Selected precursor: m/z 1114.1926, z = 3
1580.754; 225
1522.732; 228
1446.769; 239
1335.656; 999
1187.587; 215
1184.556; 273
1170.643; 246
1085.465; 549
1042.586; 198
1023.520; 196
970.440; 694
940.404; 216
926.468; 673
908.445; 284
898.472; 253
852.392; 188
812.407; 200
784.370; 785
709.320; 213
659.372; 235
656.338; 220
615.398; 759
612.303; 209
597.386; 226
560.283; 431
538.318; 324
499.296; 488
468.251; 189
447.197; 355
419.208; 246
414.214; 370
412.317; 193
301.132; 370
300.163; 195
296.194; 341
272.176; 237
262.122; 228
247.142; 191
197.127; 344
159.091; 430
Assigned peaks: 612.303 (y5), 784.370 (y7 +GD), 970.440 (y8 +W), 1085.465 (y9 +D), 414.214 (b4), 656.338 (b6 +IE), 926.468 (b9 +NGV), 1023.520 (b10 +P), 709.320 (y6-H2O), 908.445 (b9-H2O), 898.472 (a9), 560.283 (internal PYWL), 159.091 (W immonium)
Proposed peptides: {"LGWGIENGVPYWLVANSWNVDWGDNGFFK": 0.90}
Theoretical neutral mass: 3339.5778 Da
Intensity explained: 39%
Protein match: Cathepsin B (Ctsb, P00787)
Precursor neutral mass: 3339.556 Da
Specificity: one end was not made by the enzyme
Residues the ladder does not order: L1-G4, I5-E6, N7-V9, Y11-V20, G23-D24, N25-K29

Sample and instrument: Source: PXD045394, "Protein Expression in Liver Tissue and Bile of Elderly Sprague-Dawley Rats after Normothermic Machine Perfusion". Organism(s): Rattus norvegicus. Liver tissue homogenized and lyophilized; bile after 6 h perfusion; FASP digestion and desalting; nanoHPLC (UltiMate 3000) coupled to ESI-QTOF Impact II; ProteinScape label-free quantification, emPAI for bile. Experimental condition: strain: Sprague-Dawley; material: liver tissue. The protease here was trypsin. Instrument of acquisition: impact II.